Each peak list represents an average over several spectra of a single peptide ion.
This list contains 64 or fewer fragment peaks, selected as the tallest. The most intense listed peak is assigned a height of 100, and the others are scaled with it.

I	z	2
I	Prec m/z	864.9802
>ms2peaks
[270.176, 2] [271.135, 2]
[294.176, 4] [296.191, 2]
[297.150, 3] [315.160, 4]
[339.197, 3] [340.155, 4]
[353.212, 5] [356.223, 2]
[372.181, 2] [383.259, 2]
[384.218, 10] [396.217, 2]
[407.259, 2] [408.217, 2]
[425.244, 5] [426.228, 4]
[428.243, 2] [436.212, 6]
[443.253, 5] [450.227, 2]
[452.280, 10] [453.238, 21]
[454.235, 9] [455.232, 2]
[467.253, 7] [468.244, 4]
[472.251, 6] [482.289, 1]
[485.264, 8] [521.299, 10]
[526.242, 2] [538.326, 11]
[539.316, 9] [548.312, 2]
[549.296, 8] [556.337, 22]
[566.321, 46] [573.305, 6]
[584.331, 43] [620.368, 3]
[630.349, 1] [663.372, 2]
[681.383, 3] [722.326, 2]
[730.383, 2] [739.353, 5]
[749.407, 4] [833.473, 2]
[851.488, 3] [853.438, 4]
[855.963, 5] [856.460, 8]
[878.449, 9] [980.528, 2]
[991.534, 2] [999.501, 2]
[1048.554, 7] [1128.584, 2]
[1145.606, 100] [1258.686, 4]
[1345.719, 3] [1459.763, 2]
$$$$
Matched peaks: {"1145.606": "y10", "566.321": "b6-H2O", "584.331": "b6", "556.337": "a6", "453.238": "b5-H2O", "384.218": "b4", "521.299": "y4", "878.449": "y7", "454.235": "b5-H2O isotope", "856.460": "precursor-NH3^2", "1048.554": "y9", "573.305": "y10^2", "855.963": "precursor-H2O^2", "1258.686": "y11", "315.160": "internal NSI", "294.176": "y2", "749.407": "y6", "620.368": "y5", "297.150": "internal NSI-H2O", "851.488": "b9", "1345.719": "y12", "681.383": "b7", "526.242": "internal PGIEE", "271.135": "internal GVN", "1128.584": "y10-NH3", "455.232": "b5-H2O 2nd isotope", "991.534": "y8", "663.372": "b7-H2O", "356.223": "a4", "270.176": "b3", "1459.763": "y13", "730.383": "y13^2", "833.473": "b9-H2O", "407.259": "y3", "980.528": "b10"}
Matches:
#1 IGVNSIPGIEEVNIFK - 0.99
Molecular formula: C79H129N19O24 | Theoretical neutral mass: 1727.9458 Da | Intensity explained: 73% | Bond coverage: 12 of 15

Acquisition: The sample was prepared from Zea mays. Fragmentation by CID.